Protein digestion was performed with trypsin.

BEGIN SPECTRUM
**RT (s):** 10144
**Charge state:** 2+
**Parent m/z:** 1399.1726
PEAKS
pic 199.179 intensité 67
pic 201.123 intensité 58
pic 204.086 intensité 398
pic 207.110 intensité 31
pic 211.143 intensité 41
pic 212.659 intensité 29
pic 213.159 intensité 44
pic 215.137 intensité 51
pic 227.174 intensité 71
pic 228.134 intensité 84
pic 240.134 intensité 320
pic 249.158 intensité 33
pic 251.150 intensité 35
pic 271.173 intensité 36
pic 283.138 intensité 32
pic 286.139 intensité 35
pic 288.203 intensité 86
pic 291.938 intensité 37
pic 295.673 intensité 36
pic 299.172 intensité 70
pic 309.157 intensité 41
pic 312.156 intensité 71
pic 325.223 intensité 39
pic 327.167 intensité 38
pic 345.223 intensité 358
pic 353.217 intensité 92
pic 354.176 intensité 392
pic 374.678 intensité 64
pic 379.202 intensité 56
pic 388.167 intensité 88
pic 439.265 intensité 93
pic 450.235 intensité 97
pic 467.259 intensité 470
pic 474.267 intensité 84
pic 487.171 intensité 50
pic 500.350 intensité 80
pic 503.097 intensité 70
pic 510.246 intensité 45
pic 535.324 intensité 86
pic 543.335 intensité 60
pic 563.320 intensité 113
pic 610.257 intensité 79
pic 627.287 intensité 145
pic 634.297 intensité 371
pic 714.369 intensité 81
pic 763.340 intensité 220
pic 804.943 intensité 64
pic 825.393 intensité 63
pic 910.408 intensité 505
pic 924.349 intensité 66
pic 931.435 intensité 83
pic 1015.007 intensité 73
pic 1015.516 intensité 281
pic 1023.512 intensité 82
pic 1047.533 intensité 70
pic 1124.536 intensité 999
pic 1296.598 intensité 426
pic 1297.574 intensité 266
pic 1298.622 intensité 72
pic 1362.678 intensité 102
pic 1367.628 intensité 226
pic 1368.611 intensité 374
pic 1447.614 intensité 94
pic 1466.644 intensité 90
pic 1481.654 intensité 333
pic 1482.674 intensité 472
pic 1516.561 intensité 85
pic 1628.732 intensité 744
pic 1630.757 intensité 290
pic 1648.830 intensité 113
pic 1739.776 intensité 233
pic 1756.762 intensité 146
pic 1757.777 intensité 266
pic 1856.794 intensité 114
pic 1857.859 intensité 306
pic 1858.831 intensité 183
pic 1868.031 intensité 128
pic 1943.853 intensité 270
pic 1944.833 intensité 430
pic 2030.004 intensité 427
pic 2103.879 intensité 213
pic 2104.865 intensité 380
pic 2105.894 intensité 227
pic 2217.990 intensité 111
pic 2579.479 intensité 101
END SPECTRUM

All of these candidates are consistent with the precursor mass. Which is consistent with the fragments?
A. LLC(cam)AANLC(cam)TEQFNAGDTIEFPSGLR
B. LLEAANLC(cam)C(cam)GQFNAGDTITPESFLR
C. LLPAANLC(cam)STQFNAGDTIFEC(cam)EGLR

C
Matched b and y ions by option: 3 for A, 2 for B and 17 for C.

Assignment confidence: almost certain, 99%
Annotated peaks: [(288.203, "y2"), (345.223, "y3"), (474.267, "y4"), (634.297, "y5"), (763.340, "y6"), (910.408, "y7"), (1023.512, "y8"), (1124.536, "y9"), (1296.598, "y11"), (1367.628, "y12"), (1481.654, "y13"), (1628.732, "y14"), (1756.762, "y15"), (1857.859, "y16"), (2104.865, "y18"), (2217.990, "y19"), (227.174, "b2"), (271.173, "y2-NH3"), (1739.776, "y15-NH3"), (563.320, "b6-NH3"), (199.179, "a2"), (211.143, "LP internal"), (215.137, "TI internal"), (228.134, "NL internal"), (240.134, "PAA internal"), (299.172, "ANL internal"), (353.217, "LPAA internal"), (354.176, "PAAN internal"), (388.167, "NLC(cam) internal"), (467.259, "PAANL internal"), (627.287, "PAANLC(cam) internal"), (1757.777, "y15 M+1")]